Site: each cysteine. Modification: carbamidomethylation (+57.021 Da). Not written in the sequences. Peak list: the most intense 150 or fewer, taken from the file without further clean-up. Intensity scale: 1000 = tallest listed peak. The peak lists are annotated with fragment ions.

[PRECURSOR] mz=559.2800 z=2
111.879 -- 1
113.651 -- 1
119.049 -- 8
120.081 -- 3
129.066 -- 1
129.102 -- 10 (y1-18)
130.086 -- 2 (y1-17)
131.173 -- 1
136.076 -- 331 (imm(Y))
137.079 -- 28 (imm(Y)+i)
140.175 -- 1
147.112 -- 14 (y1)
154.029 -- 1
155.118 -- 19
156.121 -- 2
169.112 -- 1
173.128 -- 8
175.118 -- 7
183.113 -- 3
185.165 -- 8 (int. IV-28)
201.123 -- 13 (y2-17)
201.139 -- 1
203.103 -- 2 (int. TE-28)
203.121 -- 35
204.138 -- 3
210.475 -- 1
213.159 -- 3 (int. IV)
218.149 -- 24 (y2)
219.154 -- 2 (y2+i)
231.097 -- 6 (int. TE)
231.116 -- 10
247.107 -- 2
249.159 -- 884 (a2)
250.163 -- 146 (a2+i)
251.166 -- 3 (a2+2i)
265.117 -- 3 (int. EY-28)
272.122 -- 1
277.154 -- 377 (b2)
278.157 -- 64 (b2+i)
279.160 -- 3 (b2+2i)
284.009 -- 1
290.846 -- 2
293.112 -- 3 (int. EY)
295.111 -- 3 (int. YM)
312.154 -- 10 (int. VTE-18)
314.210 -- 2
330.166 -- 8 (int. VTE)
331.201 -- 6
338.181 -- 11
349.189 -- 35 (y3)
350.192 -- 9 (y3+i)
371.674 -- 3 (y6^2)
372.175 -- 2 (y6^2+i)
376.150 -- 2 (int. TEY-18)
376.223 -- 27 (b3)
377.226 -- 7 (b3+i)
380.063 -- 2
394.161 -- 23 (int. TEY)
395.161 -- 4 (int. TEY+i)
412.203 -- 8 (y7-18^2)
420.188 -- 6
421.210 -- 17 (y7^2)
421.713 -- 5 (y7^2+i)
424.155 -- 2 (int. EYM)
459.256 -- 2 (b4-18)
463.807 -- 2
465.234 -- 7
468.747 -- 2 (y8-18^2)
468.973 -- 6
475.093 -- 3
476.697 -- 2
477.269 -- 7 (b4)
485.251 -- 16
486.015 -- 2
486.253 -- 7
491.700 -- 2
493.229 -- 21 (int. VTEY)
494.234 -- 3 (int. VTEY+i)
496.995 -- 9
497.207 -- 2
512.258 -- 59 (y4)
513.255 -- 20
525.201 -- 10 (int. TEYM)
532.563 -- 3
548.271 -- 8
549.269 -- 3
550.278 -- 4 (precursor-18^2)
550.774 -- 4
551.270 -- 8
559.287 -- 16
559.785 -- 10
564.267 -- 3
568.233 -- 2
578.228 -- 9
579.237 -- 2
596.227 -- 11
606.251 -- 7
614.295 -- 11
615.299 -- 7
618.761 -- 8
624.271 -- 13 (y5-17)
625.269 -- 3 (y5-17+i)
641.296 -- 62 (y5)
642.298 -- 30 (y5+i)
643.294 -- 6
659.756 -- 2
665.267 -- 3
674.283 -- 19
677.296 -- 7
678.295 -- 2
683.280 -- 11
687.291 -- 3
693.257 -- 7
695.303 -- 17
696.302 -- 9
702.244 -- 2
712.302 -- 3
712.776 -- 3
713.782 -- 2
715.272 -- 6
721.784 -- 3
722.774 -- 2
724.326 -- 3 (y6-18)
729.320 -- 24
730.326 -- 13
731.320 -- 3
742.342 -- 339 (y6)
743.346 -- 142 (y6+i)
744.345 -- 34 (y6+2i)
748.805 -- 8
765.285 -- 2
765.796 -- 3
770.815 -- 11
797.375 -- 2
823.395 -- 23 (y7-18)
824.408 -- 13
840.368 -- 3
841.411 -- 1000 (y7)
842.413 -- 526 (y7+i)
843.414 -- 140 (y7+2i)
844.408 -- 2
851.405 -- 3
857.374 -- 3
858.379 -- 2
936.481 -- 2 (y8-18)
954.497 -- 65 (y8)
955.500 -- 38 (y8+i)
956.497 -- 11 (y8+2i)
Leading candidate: YIVTEYMAK, probability 0.99
Mods: none | Formula: C52H80N10O15S | Theoretical neutral mass: 1116.5525 Da | Mass error: -6.3 ppm | Backbone bonds with an ion: 8 of 8 | From protein: Tyrosine-protein kinase CSK (CSK, P41240) | Neutral mass: 1116.545 Da

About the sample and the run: Taxonomy: Homo sapiens. Method used for fragmentation: HCD.